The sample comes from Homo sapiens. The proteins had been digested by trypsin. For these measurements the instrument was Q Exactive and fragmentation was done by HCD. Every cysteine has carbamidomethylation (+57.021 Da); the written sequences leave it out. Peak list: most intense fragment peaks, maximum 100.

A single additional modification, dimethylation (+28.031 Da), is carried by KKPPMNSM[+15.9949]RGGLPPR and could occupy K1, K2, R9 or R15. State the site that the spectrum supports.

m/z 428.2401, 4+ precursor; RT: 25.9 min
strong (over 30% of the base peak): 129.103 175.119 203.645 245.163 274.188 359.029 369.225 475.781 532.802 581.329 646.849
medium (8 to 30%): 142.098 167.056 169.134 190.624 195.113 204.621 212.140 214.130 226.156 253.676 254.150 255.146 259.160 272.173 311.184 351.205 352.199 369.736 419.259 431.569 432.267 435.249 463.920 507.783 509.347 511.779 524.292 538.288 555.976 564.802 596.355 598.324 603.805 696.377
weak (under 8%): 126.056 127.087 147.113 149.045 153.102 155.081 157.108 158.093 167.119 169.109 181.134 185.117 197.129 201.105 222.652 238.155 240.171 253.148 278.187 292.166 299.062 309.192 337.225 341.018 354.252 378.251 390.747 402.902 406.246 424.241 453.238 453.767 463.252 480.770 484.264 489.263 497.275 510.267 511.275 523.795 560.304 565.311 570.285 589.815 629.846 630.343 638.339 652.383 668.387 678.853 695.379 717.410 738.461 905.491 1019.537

Answer: R9 (KKPPMNSM[+15.9949]R[+28.0313]GGLPPR). Agreement with y1 at 175.119, y2 at 272.173 and y3 at 369.225 is found for R9 but not for R15. Evidence: b2^2+ at 129.103, y9^2+ at 507.783 and y10^2+ at 564.802. Fits R9. Does not fit K2. The signal assigned to b2^2+ at 129.103, y9^2+ at 507.783 and y10^2+ at 564.802 is compatible with R9 and not with K1.

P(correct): 90%
Peak labels:
* 129.103 = b2^2+
* 157.108 = y1-H2O
* 158.093 = y1-NH3
* 175.119 = y1
* 185.117 = y3^2+
* 226.156 = b4^2+
* 240.171 = b2-NH3
* 255.146 = y2-NH3
* 272.173 = y2
* 337.225 = b3-NH3
* 352.199 = y3-NH3
* 354.252 = b3
* 369.225 = y3
* 390.747 = y7^2+
* 475.781 = y9-CH4SO^2+
* 507.783 = y9^2+
* 532.802 = y10-CH4SO^2+
* 564.802 = y10^2+
* 596.355 = y6
* 646.849 = y12-CH4SO^2+
* 678.853 = y12^2+